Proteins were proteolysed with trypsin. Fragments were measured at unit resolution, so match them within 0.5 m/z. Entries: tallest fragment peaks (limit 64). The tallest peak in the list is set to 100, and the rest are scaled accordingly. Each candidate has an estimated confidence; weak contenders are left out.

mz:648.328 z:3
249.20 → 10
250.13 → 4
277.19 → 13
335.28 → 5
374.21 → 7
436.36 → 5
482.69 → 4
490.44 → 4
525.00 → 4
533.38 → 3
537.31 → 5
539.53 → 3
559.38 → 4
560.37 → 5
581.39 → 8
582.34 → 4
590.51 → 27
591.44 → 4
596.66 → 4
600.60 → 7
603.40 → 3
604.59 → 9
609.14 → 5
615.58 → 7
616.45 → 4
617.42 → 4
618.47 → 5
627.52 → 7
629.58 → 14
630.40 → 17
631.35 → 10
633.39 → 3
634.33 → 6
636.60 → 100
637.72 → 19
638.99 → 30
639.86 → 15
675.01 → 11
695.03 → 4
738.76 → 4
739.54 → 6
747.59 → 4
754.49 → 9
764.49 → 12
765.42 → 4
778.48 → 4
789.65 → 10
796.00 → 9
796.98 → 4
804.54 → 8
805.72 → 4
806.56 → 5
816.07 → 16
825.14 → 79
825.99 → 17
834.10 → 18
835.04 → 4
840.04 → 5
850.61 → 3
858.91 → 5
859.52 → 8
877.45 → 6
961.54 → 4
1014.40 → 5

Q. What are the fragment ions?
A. [(335.28, "y3"), (436.36, "y4"), (537.31, "y5"), (764.49, "y7"), (490.44, "y9 2+"), (604.59, "y12 2+"), (834.10, "y17 2+"), (277.19, "b2"), (806.56, "b8"), (877.45, "b9"), (590.51, "b12 2+"), (754.49, "b15 2+"), (633.39, "y6-H2O"), (675.01, "y14-H2O 2+"), (825.14, "y17-H2O 2+"), (559.38, "b5-H2O"), (581.39, "b12-H2O 2+"), (796.00, "b16-H2O 2+"), (249.20, "a2"), (765.42, "y7 isotope")]

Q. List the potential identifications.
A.
* YIATQGTAASNTLNTTSTK, very high

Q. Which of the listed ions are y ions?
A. y3, y4, y5, y7, y9, y12 and y17.

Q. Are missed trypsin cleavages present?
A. None.

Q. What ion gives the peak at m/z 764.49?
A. m/z 764.49 is assigned as y7, that is, the last 7 residues (LNTTSTK), charge 1+.

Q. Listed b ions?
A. b2, b8, b9, b12 and b15.